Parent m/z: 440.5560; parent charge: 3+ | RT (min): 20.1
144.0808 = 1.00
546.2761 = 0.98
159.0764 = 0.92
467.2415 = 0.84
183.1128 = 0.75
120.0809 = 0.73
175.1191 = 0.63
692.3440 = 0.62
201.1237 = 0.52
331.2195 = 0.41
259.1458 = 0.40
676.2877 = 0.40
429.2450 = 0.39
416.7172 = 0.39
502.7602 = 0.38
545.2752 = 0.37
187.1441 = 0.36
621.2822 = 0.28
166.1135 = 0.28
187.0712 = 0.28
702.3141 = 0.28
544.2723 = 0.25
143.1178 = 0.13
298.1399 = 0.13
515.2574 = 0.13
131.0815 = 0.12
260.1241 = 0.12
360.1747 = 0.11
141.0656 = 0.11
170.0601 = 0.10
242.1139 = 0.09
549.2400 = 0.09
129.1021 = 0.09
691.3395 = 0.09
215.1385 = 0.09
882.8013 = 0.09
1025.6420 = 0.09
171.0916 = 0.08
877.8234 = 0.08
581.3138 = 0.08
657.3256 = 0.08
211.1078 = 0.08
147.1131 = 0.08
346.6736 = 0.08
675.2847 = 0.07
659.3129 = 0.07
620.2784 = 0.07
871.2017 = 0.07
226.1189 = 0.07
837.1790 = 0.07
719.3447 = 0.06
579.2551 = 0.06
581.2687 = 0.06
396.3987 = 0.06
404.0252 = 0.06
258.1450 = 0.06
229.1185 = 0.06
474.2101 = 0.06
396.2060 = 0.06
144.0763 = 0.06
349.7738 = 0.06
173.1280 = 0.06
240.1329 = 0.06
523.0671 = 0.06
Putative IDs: {"EVSATLSDADRR": 0.99}
Modified residues: none
Precursor error: -1.2 ppm
Share of listed intensity explained: 40%
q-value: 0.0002
From protein: Egg lysin (THSYN_08725, A0A2K8U609)
Residues: 216-227
Organism: Candidatus Thiodictyon
Observed mass: 1318.646 Da
Fragment assignments: {"y2++": 166.1135, "y1": 175.1191, "a2": 201.1237, "b2-H2O": 211.1078, "b2": 229.1185, "internal VSA-H2O": 240.1329, "internal SAT-H2O": 242.1139, "internal VSA": 258.1450, "y4++": 259.1458, "internal SAT": 260.1241, "b3-H2O": 298.1399, "y2": 331.2195, "y6++": 360.1747, "y7++": 416.7172, "y8++": 467.2415, "y9++": 502.7602, "y10++": 546.2761, "y6-NH3": 702.3141, "y6": 719.3447}

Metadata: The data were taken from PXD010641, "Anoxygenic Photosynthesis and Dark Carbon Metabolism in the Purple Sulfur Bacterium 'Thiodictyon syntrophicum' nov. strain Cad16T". The sample was sourced from Candidatus Thiodictyon syntrophicum str. Cad16. Cell pellets lysed in sodium deoxycholate, sonicated, digested with iST kit; nanoLC C18 column, Q Exactive DDA, label-free quantification with MaxQuant. Sample conditions: strain: Cad16T; genome: GCA_002813775.1; material: cells from in situ dialysis bag culture; medium: autotrophic Pfennig's medium II; setting: Lake Cadagno chemocline, in situ. Digestion protease: trypsin. Setup: Q Exactive, HCD.